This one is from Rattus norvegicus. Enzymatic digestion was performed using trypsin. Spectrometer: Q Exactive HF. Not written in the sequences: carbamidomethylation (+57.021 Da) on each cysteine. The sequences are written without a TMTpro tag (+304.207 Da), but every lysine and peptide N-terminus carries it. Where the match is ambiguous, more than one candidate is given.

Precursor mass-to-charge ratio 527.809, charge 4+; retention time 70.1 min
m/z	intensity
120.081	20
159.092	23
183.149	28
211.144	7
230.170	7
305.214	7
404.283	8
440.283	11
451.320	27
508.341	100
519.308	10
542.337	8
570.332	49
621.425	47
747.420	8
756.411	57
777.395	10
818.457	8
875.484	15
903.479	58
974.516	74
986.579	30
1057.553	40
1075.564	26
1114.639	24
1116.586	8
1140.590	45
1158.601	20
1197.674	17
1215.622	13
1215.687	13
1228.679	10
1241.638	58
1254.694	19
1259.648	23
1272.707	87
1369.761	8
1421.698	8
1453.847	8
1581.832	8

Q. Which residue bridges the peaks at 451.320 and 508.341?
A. gap=57.021; residue=glycine (G); residue mass=57.021

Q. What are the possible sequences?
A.
  AGHWFATTTPIIGK [secure, 99%]

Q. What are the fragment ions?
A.
- 120.081: F immonium
- 159.092: W immonium
- 183.149: int(PI-CO)
- 211.144: int(PI)
- 305.214: intact tag
- 451.320: y1+
- 508.341: y2+
- 542.337: a3+
- 570.332: b3+
- 621.425: y3+
- 756.411: b4+
- 875.484: a5+
- 903.479: b5+
- 974.516: b6+
- 1057.553: b7-H2O+
- 1075.564: b7+
- 1158.601: b8-H2O+
- 1259.648: b9-H2O+

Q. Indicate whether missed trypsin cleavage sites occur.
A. Zero.

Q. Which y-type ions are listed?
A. y1, y2 and y3.